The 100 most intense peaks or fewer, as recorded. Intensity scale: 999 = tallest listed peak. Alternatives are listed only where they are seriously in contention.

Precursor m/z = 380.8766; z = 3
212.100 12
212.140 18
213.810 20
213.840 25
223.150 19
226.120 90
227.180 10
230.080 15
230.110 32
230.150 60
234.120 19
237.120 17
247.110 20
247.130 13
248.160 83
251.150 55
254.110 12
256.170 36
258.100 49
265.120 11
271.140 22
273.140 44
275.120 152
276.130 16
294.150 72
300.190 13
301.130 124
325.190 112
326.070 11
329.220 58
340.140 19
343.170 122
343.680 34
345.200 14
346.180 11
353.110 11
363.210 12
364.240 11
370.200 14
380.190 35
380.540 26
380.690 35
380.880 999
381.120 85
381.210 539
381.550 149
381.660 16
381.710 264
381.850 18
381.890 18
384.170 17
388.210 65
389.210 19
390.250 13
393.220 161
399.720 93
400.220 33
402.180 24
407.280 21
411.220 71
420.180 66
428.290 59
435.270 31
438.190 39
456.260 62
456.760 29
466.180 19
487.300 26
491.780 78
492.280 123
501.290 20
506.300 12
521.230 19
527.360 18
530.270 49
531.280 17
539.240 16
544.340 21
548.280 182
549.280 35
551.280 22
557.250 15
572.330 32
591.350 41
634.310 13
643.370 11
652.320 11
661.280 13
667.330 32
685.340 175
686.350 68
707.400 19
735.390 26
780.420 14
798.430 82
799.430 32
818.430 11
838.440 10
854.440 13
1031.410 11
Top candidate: SAALIHHYTK (99%)
Formula: C52H81N15O14 | Calculated mass: 1139.6087 Da | Intensity explained: 33% | Bonds covered: 7 of 9 | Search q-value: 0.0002 | Protein: 4-hydroxy-2-oxoglutarate aldolase, mitochondrial (Hoga1, A6JHA2) | Residues: 141-150 | Species: Rattus norvegicus | Measured neutral mass: 1139.608 Da
Explained peaks:
212.100 b3-18
230.110 b3
230.150 y2-18
248.160 y2
251.150 internal IH
265.120 internal YT
301.130 internal HY
325.190 b4-18
343.170 y5^2
388.210 internal IHH
389.210 internal IHH isotope
393.220 y3-18
399.720 y6^2
400.220 y6^2 isotope
411.220 y3
435.270 internal ALIH
438.190 internal HHY
456.260 y7^2
456.760 y7^2 isotope
491.780 y8^2
501.290 internal LIHH
530.270 y4-18
548.280 y4
549.280 y4 isotope
667.330 y5-18
685.340 y5
780.420 y6-18
798.430 y6
799.430 y6 isotope

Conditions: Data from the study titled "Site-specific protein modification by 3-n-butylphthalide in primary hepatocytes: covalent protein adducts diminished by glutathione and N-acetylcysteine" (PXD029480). Organism(s): Rattus norvegicus. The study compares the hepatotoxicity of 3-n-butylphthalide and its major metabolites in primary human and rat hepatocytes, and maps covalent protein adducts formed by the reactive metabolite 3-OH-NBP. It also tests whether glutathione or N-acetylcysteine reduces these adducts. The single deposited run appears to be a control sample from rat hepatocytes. The proteins underwent trypsin digestion. Measurements were performed with Q Exactive HF-X as the instrument.